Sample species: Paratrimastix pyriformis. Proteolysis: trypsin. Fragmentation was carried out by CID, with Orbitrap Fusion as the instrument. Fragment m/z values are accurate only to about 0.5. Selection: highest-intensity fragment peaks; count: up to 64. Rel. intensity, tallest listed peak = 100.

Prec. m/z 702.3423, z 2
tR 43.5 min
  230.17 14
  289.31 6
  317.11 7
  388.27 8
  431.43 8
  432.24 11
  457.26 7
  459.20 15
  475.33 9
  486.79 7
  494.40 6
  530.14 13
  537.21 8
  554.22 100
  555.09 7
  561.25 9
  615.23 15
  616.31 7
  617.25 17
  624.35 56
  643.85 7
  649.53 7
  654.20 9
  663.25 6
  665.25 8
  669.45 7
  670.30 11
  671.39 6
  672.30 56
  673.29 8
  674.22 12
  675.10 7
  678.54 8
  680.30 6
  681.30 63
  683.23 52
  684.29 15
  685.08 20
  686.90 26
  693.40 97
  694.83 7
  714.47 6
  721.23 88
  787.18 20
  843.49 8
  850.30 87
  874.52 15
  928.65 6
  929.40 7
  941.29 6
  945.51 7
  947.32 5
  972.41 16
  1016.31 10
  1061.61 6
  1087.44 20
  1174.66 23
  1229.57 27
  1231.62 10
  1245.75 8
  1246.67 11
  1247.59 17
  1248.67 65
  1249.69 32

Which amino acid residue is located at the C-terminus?
That is arginine (R).

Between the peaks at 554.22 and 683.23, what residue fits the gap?
gap=129.01; residue=glutamate (E); residue mass=129.04

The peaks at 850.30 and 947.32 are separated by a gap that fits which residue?
The spacing of 97.02 matches proline (P), whose residue mass is 97.05.

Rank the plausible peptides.
(+229.16)-SSAMDEPPANR
Estimated confidence: 0.98

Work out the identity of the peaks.
y5 554.22
y6 683.23
y10 1087.44
b1 317.11
b3 475.33
b5 721.23
b6 850.30
b7 947.32
b10 1229.57
y5-NH3 537.21
y6-H2O 665.25
precursor-H2O++ 693.40
y5 isotope 555.09
y6 isotope 684.29

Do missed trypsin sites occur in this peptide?
The peptide contains none.